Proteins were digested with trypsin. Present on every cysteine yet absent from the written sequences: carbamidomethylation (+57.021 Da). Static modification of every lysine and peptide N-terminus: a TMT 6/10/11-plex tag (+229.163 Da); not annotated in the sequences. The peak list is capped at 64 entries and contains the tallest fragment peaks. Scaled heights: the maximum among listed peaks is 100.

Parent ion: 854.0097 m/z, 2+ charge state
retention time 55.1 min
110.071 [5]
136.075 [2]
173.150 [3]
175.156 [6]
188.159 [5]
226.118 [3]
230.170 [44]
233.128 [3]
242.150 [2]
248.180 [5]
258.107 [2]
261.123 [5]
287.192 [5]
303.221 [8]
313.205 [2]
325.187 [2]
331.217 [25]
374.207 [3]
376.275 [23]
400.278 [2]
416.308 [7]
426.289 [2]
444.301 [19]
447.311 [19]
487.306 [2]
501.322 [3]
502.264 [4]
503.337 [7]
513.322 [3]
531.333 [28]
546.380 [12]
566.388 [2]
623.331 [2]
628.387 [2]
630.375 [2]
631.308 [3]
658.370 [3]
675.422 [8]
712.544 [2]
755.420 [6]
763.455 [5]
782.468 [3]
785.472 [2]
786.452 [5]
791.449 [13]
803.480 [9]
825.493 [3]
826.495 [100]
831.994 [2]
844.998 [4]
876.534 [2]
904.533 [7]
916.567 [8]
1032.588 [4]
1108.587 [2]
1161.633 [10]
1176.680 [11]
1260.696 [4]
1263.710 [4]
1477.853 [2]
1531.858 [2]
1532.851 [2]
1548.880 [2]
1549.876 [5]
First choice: TLSPYLQEVAK
Estimated probability: 99%
PTMs: only the fixed ones
Formula: C73[13C]8H133N15[15N]2O22
Mass error: +1.7 ppm
Explained intensity: 64%
Cleavages seen: 10 of 10
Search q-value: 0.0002
Residues the ladder does not order: none
Ions assigned:
110.071 [5] [unknown]
136.075 [2] [imm Y]
173.150 [3] [unknown]
175.156 [6] [unknown]
188.159 [5] [unknown]
226.118 [3] [unknown]
230.170 [44] [cleaved tag]
233.128 [3] [PY-CO internal]
242.150 [2] [LQ internal]
248.180 [5] [unknown]
258.107 [2] [QE internal]
261.123 [5] [PY internal]
287.192 [5] [unknown]
303.221 [8] [a(1)]
313.205 [2] [unknown]
325.187 [2] [unknown]
331.217 [25] [b(1)]
374.207 [3] [PYL internal]
376.275 [23] [y(1)]
400.278 [2] [unknown]
416.308 [7] [a(2)]
426.289 [2] [b(2)-H2O]
444.301 [19] [b(2)]
447.311 [19] [y(2)]
487.306 [2] [unknown]
501.322 [3] [unknown]
502.264 [4] [PYLQ internal]
503.337 [7] [a(3)]
513.322 [3] [b(3)-H2O]
531.333 [28] [b(3)]
546.380 [12] [y(3)]
566.388 [2] [unknown]
623.331 [2] [unknown]
628.387 [2] [b(4)]
630.375 [2] [unknown]
631.308 [3] [PYLQE internal]
658.370 [3] [unknown]
675.422 [8] [y(4)]
712.544 [2] [unknown]
755.420 [6] [unknown]
763.455 [5] [a(5)]
782.468 [3] [unknown]
785.472 [2] [y(5)-H2O]
786.452 [5] [y(5)-NH3]
791.449 [13] [b(5)]
803.480 [9] [y(5)]
825.493 [3] [unknown]
826.495 [100] [unknown]
831.994 [2] [unknown]
844.998 [4] [precursor-H2O++]
876.534 [2] [a(6)]
904.533 [7] [b(6)]
916.567 [8] [y(6)]
1032.588 [4] [b(7)]
1108.587 [2] [unknown]
1161.633 [10] [b(8)]
1176.680 [11] [y(8)]
1260.696 [4] [b(9)]
1263.710 [4] [y(9)]
1477.853 [2] [unknown]
1531.858 [2] [unknown]
1532.851 [2] [unknown]
1548.880 [2] [unknown]
1549.876 [5] [unknown]